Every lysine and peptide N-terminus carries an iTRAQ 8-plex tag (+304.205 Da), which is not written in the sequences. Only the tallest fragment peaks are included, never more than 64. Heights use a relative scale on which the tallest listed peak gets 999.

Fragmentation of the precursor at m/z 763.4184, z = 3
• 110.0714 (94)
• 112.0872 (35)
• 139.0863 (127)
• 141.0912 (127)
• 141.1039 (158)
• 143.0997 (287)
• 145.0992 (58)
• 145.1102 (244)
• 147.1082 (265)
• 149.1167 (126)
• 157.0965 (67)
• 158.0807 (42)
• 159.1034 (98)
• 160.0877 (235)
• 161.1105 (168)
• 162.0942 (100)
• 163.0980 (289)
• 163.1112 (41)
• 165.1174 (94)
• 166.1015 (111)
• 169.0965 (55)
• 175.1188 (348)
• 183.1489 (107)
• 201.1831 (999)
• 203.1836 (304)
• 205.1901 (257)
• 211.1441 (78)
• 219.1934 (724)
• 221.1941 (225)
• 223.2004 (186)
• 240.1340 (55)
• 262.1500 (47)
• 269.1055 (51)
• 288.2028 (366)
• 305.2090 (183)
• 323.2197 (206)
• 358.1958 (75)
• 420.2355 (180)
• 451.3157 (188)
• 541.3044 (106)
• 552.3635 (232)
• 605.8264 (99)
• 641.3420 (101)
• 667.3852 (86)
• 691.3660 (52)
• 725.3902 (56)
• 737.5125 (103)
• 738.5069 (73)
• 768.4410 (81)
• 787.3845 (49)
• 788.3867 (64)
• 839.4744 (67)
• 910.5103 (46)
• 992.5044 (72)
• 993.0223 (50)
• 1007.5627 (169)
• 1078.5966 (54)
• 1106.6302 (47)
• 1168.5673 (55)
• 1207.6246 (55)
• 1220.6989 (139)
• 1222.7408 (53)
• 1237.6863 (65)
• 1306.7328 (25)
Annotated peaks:
ion	m/z
y(1) +K	451.3157
y(2) +T	552.3635
y(3) +D	667.3852
y(4) +T	768.4410
y(5) +A	839.4744
y(6) +A	910.5103
y(7) +P	1007.5627
y(8) +A	1078.5966
b(1) +D	420.2355
b(4)^2 +NKD	541.3044
b(5)^2 +E	605.8264
b(6)^2 +A	641.3420
b(8)^2 +PA	725.3902
intact tag	305.2090
Best hit: DNKDEAPAATDTK (99%)
Modified residues: only the fixed ones
Error: -3.9 ppm
Cleavages seen: 10 of 12
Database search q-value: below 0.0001
Protein match: Brain abundant membrane attached signal protein 1 (A0A3Q1H150)
Species: Acanthochromis polyacanthus
Precursor neutral mass: 2287.233 Da
Order not shown by the fragments: N2-D4

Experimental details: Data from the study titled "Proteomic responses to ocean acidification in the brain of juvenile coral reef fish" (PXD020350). The sample was obtained from Acanthochromis polyacanthus. Recorded for this sample: material: whole brain; time: juvenile, 5 weeks old; extract: protein, tryptic peptides, SCX fractionated; mixed channels: control and elevated CO2 (short-term, long-term, inter-generational) for sensitive and tolerant parental phenotypes. Proteolysis: trypsin. The measurements were made on Q Exactive HF.